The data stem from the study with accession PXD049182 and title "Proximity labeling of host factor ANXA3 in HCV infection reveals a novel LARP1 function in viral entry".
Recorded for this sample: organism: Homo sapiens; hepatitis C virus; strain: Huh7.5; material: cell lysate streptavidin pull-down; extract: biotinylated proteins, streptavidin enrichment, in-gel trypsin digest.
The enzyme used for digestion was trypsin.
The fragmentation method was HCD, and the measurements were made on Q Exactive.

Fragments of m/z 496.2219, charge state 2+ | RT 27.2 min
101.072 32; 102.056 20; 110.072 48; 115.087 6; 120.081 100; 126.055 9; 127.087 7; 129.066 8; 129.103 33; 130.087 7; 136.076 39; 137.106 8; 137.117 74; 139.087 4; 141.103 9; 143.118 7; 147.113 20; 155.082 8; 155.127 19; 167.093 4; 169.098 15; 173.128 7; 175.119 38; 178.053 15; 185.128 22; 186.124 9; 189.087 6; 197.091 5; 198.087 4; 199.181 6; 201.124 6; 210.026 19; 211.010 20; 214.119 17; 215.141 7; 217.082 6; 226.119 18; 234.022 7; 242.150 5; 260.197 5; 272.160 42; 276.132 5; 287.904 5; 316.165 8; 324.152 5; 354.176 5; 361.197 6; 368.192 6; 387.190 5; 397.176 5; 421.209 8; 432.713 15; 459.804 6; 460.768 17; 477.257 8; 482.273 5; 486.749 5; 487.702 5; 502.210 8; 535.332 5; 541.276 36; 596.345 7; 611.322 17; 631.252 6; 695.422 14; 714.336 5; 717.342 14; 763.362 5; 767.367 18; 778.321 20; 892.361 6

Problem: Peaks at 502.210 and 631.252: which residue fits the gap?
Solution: Observed 129.042, residue mass 129.043, matched to glutamate (E).

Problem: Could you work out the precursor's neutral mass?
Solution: Mass (neutral) 990.429 Da, computed as (m/z − 1.00728) × 2.

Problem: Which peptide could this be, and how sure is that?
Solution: VNFEDDSR(+10) (0.99)

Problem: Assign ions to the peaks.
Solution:
ion	m/z
F immonium	120.08
y_2	272.16
y_1	185.13
y_6	778.32
E immonium	102.06
b_2	214.12
a_2	186.12
y_4	502.21
y_7	892.36
y_5	631.25
p-NH3++	487.70
y_3	387.19
b_2-NH3	197.09

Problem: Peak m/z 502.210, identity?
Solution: m/z: 502.210 | Ion: y_4 | Description: the last 4 residues (DDSR), charge 1+